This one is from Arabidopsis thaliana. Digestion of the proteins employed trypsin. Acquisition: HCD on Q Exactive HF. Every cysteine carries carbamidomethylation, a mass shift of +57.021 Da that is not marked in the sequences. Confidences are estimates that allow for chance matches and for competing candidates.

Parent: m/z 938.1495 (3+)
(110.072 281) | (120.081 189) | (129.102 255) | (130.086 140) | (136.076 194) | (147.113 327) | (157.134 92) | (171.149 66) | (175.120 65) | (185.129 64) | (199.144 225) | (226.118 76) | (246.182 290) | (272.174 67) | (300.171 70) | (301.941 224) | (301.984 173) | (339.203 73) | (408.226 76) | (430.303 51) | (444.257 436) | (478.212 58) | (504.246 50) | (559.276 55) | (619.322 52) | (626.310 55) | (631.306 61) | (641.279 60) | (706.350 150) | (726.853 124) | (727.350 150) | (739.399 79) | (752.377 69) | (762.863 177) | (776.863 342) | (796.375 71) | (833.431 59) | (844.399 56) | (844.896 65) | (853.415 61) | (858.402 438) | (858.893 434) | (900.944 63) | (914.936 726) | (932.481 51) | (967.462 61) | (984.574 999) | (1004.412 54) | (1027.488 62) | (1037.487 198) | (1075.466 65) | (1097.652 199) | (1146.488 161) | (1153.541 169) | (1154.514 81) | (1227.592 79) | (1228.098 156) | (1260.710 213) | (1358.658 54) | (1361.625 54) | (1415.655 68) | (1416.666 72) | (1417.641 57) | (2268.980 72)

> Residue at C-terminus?
The residue is lysine (K).

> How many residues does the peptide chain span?
Its length is 25 residues.

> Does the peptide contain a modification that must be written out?
Negative.

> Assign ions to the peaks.
147.113: y1 +K; 246.182: y2 +V; 430.303: y4 +AI; 444.257: y8^2; 984.574: y9 +P; 1097.652: y10 +I; 1260.710: y11 +Y; 752.377: b6; 1037.487: b9 +VGE; 1358.658: b12 +SYA; 1415.655: b13 +G; 776.863: b14^2 +H; 858.402: b15^2 +Y; 914.936: b16^2 +I; 1027.488: b18^2 +PQ; 1227.592: b22^2; 129.102: y1-18; 130.086: y1-17; 833.431: b7-18; 932.481: p-17^3; 157.134: int(AI-28); 185.129: int(AI); 226.118: int(PQ); 339.203: int(IPQ); 626.310: int(PQLSEA); 110.072: H immonium; 120.081: F immonium; 136.076: Y immonium; 1228.098: b22^2 isotope; 1416.666: b13 isotope

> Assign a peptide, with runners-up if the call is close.
GRDFYIVGESYAGHYIPQLSEAIVK
Estimated probability: 99%
Likely interfering peptide: VVIGM[Oxidation]DVAASEFYSEDK (2+, m/z 938.44): 199.144: b2; 478.212: y4; 641.279: y5; 1075.466: y9; 1146.488: y10